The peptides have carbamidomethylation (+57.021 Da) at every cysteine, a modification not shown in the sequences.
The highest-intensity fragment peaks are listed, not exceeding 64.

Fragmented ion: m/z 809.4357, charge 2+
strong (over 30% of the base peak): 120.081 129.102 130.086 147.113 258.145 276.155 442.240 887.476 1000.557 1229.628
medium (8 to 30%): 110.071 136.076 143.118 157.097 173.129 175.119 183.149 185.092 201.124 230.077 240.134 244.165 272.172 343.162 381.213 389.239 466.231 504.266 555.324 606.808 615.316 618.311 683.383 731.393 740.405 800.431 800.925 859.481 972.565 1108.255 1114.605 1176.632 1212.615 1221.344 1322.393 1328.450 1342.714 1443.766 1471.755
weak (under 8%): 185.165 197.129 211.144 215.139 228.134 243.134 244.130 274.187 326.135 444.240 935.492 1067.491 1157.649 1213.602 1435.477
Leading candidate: RGLDLQGFLNDLEK
Confidence: near certain
Runners-up: none in contention
Molecular formula: C71H116N20O23 | Calculated mass: 1616.8522 Da | Precursor error: +2.9 ppm | Share of listed intensity explained: 72% | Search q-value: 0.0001 | From protein: Aspartate aminotransferase, cytoplasmic (GOT1, P33097) | Residues: 167-180 | Neutral mass: 1616.857 Da | Residues the ladder does not order: R1-D4
Peaks accounted for:
ion	m/z
immonium F	120.081
y1-H2O	129.102
y1-NH3	130.086
y1	147.113
internal LE-CO	215.139
internal LN	228.134
internal ND	230.077
internal LE	243.134
y2-H2O	258.145
y2	276.155
internal LND	343.162
y3	389.239
b4	442.240
b8++	444.240
y4	504.266
b5	555.324
b11-NH3++	606.808
b11++	615.316
y5	618.311
b6	683.383
y6	731.393
b7	740.405
p-H2O++	800.431
p-NH3++	800.925
a8	859.481
b8	887.476
y8	935.492
a9	972.565
b9	1000.557
b10	1114.605
y10	1176.632
b11	1229.628
b12	1342.714
a13	1443.766
b13	1471.755

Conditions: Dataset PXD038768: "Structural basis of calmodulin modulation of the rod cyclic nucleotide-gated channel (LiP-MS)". This one is from Bos taurus. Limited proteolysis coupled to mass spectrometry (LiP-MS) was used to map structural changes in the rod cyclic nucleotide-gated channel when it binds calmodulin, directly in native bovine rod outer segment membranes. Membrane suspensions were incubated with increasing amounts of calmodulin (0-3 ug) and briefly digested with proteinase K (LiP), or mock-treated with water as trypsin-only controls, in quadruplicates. Sample details: material: rod outer segment membranes. The protease here was trypsin. The spectra come from Orbitrap Exploris 480, and fragmentation was by HCD.